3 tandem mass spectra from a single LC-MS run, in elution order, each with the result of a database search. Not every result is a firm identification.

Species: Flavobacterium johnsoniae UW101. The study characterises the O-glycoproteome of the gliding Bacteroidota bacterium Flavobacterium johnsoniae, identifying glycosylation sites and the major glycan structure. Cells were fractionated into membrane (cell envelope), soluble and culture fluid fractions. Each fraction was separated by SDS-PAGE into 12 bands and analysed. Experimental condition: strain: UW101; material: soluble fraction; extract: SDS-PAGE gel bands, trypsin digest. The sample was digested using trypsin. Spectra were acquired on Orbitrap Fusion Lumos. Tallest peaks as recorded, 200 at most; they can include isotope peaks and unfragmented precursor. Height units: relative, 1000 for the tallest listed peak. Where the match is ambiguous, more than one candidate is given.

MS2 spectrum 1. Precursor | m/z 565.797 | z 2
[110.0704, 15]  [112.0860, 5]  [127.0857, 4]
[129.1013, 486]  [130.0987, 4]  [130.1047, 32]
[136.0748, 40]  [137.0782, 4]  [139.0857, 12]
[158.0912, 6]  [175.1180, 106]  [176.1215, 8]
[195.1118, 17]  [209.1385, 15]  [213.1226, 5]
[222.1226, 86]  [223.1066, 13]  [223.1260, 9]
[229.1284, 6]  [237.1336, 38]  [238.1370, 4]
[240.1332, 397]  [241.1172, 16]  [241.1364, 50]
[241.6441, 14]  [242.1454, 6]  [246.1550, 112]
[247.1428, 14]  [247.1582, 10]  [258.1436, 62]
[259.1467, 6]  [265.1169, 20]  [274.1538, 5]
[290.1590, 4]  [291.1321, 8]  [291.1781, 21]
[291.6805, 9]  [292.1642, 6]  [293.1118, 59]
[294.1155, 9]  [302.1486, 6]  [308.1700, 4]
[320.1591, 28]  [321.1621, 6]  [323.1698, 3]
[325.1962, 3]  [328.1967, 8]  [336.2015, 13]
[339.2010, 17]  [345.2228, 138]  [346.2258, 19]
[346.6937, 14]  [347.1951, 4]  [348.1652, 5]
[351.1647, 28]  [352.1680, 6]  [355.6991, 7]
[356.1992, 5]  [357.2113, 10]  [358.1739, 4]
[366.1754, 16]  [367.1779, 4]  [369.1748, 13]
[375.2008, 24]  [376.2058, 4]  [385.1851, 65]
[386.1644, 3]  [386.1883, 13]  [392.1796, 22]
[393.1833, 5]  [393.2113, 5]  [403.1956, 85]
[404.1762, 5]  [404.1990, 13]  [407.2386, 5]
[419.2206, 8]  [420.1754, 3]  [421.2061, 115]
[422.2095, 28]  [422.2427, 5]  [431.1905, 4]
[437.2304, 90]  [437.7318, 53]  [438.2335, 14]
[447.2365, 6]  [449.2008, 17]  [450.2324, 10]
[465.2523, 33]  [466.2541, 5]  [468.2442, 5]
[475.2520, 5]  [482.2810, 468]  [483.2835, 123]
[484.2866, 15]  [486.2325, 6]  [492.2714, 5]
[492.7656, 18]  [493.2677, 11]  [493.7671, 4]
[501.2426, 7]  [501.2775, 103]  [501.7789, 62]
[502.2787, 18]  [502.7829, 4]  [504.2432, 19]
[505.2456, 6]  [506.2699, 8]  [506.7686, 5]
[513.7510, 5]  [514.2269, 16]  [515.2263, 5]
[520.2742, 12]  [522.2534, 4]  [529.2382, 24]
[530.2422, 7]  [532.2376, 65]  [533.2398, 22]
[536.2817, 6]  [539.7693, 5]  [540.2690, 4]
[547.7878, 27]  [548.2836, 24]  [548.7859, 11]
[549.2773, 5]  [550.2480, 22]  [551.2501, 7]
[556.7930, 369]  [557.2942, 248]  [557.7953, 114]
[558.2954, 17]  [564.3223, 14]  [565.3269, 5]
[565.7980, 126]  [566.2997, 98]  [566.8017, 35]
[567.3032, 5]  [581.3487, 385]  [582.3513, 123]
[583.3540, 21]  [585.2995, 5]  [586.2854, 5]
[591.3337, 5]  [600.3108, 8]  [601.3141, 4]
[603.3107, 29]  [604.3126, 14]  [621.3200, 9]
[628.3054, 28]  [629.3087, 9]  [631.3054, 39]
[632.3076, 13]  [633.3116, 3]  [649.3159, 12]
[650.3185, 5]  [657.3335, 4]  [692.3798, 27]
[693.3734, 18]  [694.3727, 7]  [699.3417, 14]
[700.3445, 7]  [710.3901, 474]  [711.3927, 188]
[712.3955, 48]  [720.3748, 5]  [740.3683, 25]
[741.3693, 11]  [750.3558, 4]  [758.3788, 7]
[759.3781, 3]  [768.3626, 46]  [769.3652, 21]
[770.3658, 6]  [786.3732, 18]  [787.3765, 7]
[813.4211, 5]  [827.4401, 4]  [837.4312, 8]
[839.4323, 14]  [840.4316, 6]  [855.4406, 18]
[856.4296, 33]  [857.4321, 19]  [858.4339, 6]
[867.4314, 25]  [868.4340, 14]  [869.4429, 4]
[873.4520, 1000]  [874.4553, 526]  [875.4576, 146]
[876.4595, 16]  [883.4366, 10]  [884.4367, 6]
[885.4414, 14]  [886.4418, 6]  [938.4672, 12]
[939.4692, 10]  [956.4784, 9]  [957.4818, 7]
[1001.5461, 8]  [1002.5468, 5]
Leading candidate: EKYEVHVAR, very strong
Fragment annotation: 175.1180 y1, 246.1550 y2, 345.2228 y3, 482.2810 y4, 241.6441 y4++, 581.3487 y5, 291.1781 y5++, 710.3901 y6, 355.6991 y6++, 873.4520 y7, 437.2304 y7++, 1001.5461 y8, 501.2775 y8++, 258.1436 b2, 421.2061 b3, 550.2480 b4, 649.3159 b5, 786.3732 b6, 885.4414 b7, 956.4784 b8, 158.0912 y1-NH3, 229.1284 y2-NH3, 328.1967 y3-NH3, 465.2523 y4-NH3, 692.3798 y6-H2O, 346.6937 y6-H2O++, 855.4406 y7-H2O, 856.4296 y7-NH3, 492.2714 y8-H2O++, 492.7656 y8-NH3++, 240.1332 b2-H2O, 241.1172 b2-NH3, 403.1956 b3-H2O, 404.1762 b3-NH3, 532.2376 b4-H2O, 631.3054 b5-H2O, 768.3626 b6-H2O, 867.4314 b7-H2O, 938.4672 b8-H2O, 393.2113 a3, 522.2534 a4, 621.3200 a5, 758.3788 a6, 556.7930 precursor-H2O++, 565.7980 precursor++, 209.1385 VH-CO internal, 237.1336 VH internal, 265.1169 YE-CO internal, 292.1642 KY internal, 293.1118 YE internal, 308.1700 HVA internal, 336.2015 VHV internal, 348.1652 EVH-H2O internal, 366.1754 EVH internal, 392.1796 YEV internal, 407.2386 VHVA internal, 520.2742 KYEV internal, 529.2382 YEVH internal, 110.0704 immonium H, 112.0860 immonium R-NH3, 136.0748 immonium Y, 137.0782 immonium Y iso1, 176.1215 y1 iso1, 238.1370 VH internal iso1, 241.1364 b2-H2O iso1, 242.1454 y4++ iso1, 247.1582 y2 iso1, 259.1467 b2 iso1, 291.6805 y5++ iso1, 294.1155 YE internal iso1, 346.2258 y3 iso1, 347.1951 y6-H2O++ iso1, 356.1992 y6++ iso1, 367.1779 EVH internal iso1, 393.1833 YEV internal iso1, 404.1990 b3-H2O iso1, 422.2095 b3 iso1, 437.7318 y7++ iso1, 438.2335 y7++ iso2, 466.2541 y4-NH3 iso1, 483.2835 y4 iso1, 484.2866 y4 iso2, 493.2677 y8-NH3++ iso1, 493.7671 y8-NH3++ iso2, 501.7789 y8++ iso1, 502.2787 y8++ iso2, 502.7829 y8++ iso3, 530.2422 YEVH internal iso1, 533.2398 b4-H2O iso1, 551.2501 b4 iso1, 557.2942 precursor-H2O++ iso1, 557.7953 precursor-H2O++ iso2, 558.2954 precursor-H2O++ iso3, 566.2997 precursor++ iso1, 566.8017 precursor++ iso2, 567.3032 precursor++ iso3, 582.3513 y5 iso1, 583.3540 y5 iso2, 632.3076 b5-H2O iso1, 633.3116 b5-H2O iso2, 650.3185 b5 iso1, 711.3927 y6 iso1, 712.3955 y6 iso2, 759.3781 a6 iso1, 769.3652 b6-H2O iso1, 770.3658 b6-H2O iso2, 787.3765 b6 iso1, 857.4321 y7-NH3 iso1, 858.4339 y7-NH3 iso2, 868.4340 b7-H2O iso1, 869.4429 b7-H2O iso2, 874.4553 y7 iso1, 875.4576 y7 iso2, 876.4595 y7 iso3, 886.4418 b7 iso1, 939.4692 b8-H2O iso1, 957.4818 b8 iso1, 1002.5468 y8 iso1

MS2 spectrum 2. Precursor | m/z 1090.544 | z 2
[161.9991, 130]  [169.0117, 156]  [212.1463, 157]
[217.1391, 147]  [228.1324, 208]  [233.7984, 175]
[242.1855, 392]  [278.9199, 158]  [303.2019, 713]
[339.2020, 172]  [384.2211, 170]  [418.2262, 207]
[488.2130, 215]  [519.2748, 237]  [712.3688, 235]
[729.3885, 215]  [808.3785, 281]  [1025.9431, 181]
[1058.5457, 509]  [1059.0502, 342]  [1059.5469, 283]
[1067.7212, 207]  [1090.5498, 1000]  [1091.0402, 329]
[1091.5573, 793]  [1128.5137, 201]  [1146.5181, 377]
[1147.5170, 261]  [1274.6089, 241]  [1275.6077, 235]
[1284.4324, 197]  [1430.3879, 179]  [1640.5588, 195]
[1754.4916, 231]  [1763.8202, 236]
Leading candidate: LKLNM(+15.99)EIKEQEGTMTDGVK, moderate; alternatively LKLNMEIKEQEGTM(+15.99)TDGVK, very weak
Fragment annotation under the best match: 303.2019 y3, 418.2262 y4, 519.2748 y5, 808.3785 y8, 242.1855 b2, 1058.5457 precursor-CH4SO++, 1090.5498 precursor++, 1059.0502 precursor-CH4SO++ iso1, 1059.5469 precursor-CH4SO++ iso2

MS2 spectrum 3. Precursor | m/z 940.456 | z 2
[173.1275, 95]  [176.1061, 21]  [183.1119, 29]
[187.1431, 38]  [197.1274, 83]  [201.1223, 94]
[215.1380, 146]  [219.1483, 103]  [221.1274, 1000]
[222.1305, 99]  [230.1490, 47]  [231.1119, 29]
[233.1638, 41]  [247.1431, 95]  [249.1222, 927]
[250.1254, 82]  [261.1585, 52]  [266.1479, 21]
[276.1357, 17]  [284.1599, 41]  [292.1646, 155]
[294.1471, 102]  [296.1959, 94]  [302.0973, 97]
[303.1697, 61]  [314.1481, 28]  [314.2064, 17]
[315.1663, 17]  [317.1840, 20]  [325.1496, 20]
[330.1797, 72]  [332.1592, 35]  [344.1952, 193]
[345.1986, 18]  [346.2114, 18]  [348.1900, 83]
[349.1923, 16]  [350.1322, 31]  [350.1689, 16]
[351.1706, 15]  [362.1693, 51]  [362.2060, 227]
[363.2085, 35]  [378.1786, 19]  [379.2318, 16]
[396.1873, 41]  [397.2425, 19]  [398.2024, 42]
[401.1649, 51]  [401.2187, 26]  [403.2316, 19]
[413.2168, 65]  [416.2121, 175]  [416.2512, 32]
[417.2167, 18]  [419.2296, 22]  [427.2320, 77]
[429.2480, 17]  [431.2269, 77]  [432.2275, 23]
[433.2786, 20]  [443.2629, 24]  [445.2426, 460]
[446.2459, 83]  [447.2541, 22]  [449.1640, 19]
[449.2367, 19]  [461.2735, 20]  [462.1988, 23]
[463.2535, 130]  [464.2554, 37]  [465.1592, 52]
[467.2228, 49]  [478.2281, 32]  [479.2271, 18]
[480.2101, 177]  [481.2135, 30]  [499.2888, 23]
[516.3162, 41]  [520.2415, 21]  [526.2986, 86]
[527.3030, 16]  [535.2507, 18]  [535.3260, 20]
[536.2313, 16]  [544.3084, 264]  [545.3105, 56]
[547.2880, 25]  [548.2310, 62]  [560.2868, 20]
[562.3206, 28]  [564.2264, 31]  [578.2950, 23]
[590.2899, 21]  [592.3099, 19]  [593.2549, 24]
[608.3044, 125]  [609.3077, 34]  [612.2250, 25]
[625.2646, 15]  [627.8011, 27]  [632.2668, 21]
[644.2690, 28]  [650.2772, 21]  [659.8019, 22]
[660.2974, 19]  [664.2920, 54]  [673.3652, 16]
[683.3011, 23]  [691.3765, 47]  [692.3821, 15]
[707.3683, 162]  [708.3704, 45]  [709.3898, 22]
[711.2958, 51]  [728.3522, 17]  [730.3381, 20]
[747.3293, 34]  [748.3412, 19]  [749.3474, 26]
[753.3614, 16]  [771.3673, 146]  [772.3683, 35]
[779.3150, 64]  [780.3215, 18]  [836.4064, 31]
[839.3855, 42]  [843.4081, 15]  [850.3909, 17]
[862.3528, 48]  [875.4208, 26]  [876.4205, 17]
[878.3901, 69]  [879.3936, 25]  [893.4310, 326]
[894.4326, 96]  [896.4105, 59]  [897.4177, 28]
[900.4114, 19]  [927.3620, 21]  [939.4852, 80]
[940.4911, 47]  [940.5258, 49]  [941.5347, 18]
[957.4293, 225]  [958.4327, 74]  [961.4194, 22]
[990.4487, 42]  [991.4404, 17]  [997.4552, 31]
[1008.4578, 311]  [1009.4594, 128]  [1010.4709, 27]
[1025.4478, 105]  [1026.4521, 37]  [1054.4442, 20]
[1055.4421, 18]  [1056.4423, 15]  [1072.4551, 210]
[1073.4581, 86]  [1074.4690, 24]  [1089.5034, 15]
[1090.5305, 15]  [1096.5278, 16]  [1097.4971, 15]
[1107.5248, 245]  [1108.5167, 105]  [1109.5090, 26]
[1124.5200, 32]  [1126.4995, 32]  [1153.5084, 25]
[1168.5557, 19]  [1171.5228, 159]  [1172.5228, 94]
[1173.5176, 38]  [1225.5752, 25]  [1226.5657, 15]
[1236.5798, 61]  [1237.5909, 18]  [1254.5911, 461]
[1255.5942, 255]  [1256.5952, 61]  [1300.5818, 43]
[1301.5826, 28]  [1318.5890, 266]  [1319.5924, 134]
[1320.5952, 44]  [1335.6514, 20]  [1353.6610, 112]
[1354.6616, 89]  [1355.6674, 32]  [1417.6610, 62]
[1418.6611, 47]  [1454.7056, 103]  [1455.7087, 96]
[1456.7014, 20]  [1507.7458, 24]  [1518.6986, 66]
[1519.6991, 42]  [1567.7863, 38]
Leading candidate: TFLTVFVDGEYKGEM(+15.99)K, very strong
Fragment annotation: 294.1471 y2, 480.2101 y4, 608.3044 y5, 771.3673 y6, 900.4114 y7, 957.4293 y8, 1072.4551 y9, 1171.5228 y10, 1318.5890 y11, 659.8019 y11++, 1417.6610 y12, 1518.6986 y13, 249.1222 b2, 362.2060 b3, 463.2535 b4, 562.3206 b5, 709.3898 b6, 230.1490 y2-CH4SO, 276.1357 y2-H2O, 416.2121 y4-CH4SO, 462.1988 y4-H2O, 590.2899 y5-H2O, 707.3683 y6-CH4SO, 753.3614 y6-H2O, 836.4064 y7-CH4SO, 893.4310 y8-CH4SO, 1008.4578 y9-CH4SO, 1054.4442 y9-H2O, 1107.5248 y10-CH4SO, 1153.5084 y10-H2O, 1300.5818 y11-H2O, 627.8011 y11-CH4SO++, 1353.6610 y12-CH4SO, 1454.7056 y13-CH4SO, 1567.7863 y14-CH4SO, 231.1119 b2-H2O, 344.1952 b3-H2O, 445.2426 b4-H2O, 544.3084 b5-H2O, 691.3765 b6-H2O, 1254.5911 b11-H2O, 221.1274 a2, 173.1275 TV-CO internal, 183.1119 TV-H2O internal, 187.1431 LT-CO internal, 197.1274 LT-H2O internal, 201.1223 TV internal, 215.1380 LT internal, 219.1483 VF-CO internal, 233.1638 FL-CO internal, 247.1431 VF internal, 261.1585 FL internal, 292.1646 YK internal, 296.1959 LTV-H2O internal, 302.0973 DGE internal, 314.2064 LTV internal, 315.1663 KGE internal, 330.1797 TVF-H2O internal, 346.2114 VFV internal, 348.1900 TVF internal, 350.1322 GEY internal, 362.1693 FVD internal, 401.1649 VDGE internal, 461.2735 FLTV internal, 465.1592 DGEY internal, 478.2281 GEYK internal, 222.1305 a2 iso1, 250.1254 b2 iso1, 345.1986 b3-H2O iso1, 349.1923 TVF internal iso1, 363.2085 b3 iso1, 417.2167 y4-CH4SO iso1, 446.2459 b4-H2O iso1, 464.2554 b4 iso1, 479.2271 GEYK internal iso1, 481.2135 y4 iso1, 545.3105 b5-H2O iso1, 609.3077 y5 iso1, 660.2974 y11++ iso1, 692.3821 b6-H2O iso1, 708.3704 y6-CH4SO iso1, 772.3683 y6 iso1, 894.4326 y8-CH4SO iso1, 958.4327 y8 iso1, 1009.4594 y9-CH4SO iso1, 1010.4709 y9-CH4SO iso2, 1055.4421 y9-H2O iso1, 1056.4423 y9-H2O iso2, 1073.4581 y9 iso1, 1074.4690 y9 iso2, 1172.5228 y10 iso1, 1173.5176 y10 iso2, 1255.5942 b11-H2O iso1, 1256.5952 b11-H2O iso2, 1301.5826 y11-H2O iso1, 1319.5924 y11 iso1, 1320.5952 y11 iso2, 1354.6616 y12-CH4SO iso1, 1355.6674 y12-CH4SO iso2, 1418.6611 y12 iso1, 1455.7087 y13-CH4SO iso1, 1456.7014 y13-CH4SO iso2, 1519.6991 y13 iso1